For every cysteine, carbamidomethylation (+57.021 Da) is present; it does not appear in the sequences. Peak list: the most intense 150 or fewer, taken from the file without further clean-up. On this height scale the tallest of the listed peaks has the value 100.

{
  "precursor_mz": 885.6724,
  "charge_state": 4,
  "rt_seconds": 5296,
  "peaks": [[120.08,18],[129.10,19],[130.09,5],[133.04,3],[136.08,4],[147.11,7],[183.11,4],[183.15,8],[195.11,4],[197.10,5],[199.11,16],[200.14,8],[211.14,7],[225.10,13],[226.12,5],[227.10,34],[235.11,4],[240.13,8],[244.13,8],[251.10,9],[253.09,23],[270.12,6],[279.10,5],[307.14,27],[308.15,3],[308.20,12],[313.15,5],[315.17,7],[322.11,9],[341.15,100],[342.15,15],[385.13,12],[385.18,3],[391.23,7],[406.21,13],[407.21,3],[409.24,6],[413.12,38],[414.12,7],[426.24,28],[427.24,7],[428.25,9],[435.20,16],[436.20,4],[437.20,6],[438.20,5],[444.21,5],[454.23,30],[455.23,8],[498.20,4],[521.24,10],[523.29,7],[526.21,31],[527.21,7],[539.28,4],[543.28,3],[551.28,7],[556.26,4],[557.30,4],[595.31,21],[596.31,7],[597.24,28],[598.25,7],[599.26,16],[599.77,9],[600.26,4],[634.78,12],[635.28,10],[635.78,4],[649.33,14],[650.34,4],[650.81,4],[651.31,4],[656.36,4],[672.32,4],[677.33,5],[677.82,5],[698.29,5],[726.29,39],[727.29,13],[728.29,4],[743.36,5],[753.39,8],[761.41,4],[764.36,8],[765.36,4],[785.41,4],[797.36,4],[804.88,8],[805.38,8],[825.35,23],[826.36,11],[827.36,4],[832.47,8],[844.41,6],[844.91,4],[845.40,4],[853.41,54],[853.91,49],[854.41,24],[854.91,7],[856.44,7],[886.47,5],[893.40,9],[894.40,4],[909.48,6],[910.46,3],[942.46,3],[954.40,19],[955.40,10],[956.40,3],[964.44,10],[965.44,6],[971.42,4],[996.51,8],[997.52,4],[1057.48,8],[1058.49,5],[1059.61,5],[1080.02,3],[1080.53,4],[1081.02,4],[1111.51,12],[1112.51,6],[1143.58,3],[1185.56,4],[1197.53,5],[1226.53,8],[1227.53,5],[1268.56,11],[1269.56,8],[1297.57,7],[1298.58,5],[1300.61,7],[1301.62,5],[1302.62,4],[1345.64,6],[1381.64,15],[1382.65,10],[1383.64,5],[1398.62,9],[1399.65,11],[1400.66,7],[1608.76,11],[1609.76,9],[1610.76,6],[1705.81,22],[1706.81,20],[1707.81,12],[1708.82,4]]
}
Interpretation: (fo)-SHCIAEVEKDAIPENLPPLTADFAEDKDVCK
Chance of being right: 85%
Modifications: formylation on the N-terminus
Formula: C152H239N39O54S2
Monoisotopic mass: 3538.6596 Da
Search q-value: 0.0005
From protein: Albumin (ALB, P02769)
Species: Bos taurus
Neutral mass: 3538.660 Da
Peak identities: 147.11 = y1, 307.14 = y2, 406.21 = y3, 521.24 = y4, 649.33 = y5, 764.36 = y6, 893.40 = y7, 964.44 = y8, 1111.51 = y9, 556.26 = y9++, 1226.53 = y10, 1297.57 = y11, 1398.62 = y12, 1608.76 = y14, 804.88 = y14++, 1705.81 = y15, 853.41 = y15++, 1080.02 = y19++, 253.09 = b2, 413.12 = b3, 526.21 = b4, 597.24 = b5, 726.29 = b6, 825.35 = b7, 954.40 = b8, 599.26 = b10++, 1268.56 = b11, 634.78 = b11++, 1381.64 = b12, 129.10 = y1-H2O, 130.09 = y1-NH3, 438.20 = y7-H2O++, 844.41 = y15-H2O++, 225.10 = a2, 385.13 = a3, 797.36 = a7, 183.15 = int(IP-CO), 195.11 = int(PP), 199.11 = int(PE-CO), 211.14 = int(IP), 227.10 = int(PE), 244.13 = int(KD), 308.20 = int(LPP), 315.17 = int(KDA), 341.15 = int(PEN), 409.24 = int(PPLT), 428.25 = int(KDAI), 444.21 = int(EKDA), 454.23 = int(IPEN), 595.31 = int(PPLTAD), 120.08 = imm(F), 133.04 = imm(C(cam)), 342.15 = int(PEN) M+1, 414.12 = b3 M+1, 455.23 = int(IPEN) M+1, 527.21 = b4 M+1, 596.31 = int(PPLTAD) M+1, 598.25 = b5 M+1, 599.77 = b10++ M+1, 600.26 = b10++ M+2, 635.28 = b11++ M+1, 635.78 = b11++ M+2, 650.34 = y5 M+1, 727.29 = b6 M+1, 728.29 = b6 M+2, 765.36 = y6 M+1, 805.38 = y14++ M+1, 826.36 = b7 M+1, 827.36 = b7 M+2, 844.91 = y15-H2O++ M+1, 845.40 = y15-H2O++ M+2, 853.91 = y15++ M+1, 854.41 = y15++ M+2, 854.91 = y15++ M+3, 894.40 = y7 M+1, 955.40 = b8 M+1, 956.40 = b8 M+2, 965.44 = y8 M+1, 1080.53 = y19++ M+1, 1112.51 = y9 M+1, 1227.53 = y10 M+1, 1269.56 = b11 M+1, 1298.58 = y11 M+1, 1382.65 = b12 M+1, 1383.64 = b12 M+2, 1609.76 = y14 M+1, 1610.76 = y14 M+2, 1706.81 = y15 M+1, 1707.81 = y15 M+2, 1708.82 = y15 M+3

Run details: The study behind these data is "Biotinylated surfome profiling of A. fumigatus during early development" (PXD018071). The sample comes from Aspergillus fumigatus CEA10. Recorded for this sample: strain: CEA10; extract: SDS buffer extract. Digestion enzyme: trypsin. Instrument = Q Exactive HF.